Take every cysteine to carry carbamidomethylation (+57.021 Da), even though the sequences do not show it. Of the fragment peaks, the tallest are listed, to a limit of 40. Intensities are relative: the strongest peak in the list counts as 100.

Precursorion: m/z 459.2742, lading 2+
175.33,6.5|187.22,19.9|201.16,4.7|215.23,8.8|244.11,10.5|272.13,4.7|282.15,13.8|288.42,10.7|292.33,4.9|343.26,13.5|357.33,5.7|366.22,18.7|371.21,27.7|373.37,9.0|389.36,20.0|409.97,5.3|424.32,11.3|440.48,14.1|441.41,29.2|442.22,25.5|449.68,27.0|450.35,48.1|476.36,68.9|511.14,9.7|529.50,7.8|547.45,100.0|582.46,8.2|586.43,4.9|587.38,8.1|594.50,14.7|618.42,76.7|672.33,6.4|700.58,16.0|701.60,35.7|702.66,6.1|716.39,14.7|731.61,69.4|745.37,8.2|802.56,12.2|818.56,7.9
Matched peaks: y1 +R = 175.33 | y2 +I = 288.42 | y3 +T = 389.36 | y4 +S = 476.36 | y5 +A = 547.45 | y6 +A = 618.42 | y7 +L = 731.61 | y7^2 = 366.22 | y8 +S = 818.56 | y8^2 = 409.97 | b2 +VS = 187.22 | y7-H2O^2 = 357.33 | b5-H2O = 424.32 | parent-H2O^2 = 450.35
Candidate: VSLAASTIR (99%)
Calculated monoisotopic mass: 916.5342 Da
Cleavages seen: 8 of 8
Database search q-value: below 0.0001
Order taken from the database: none

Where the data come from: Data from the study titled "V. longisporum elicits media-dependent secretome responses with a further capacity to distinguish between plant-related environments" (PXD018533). The sample is from Verticillium longisporum. Sample conditions: strain: Vl43; material: culture supernatant (exoproteome); medium: simulated xylem medium; time: 4 days in test medium after 4 days pre-culture. Proteins were digested with trypsin. The instrument in this experiment was LTQ Orbitrap Velos; ions were fragmented by CID. Expect fragment mass errors of up to 0.5 m/z.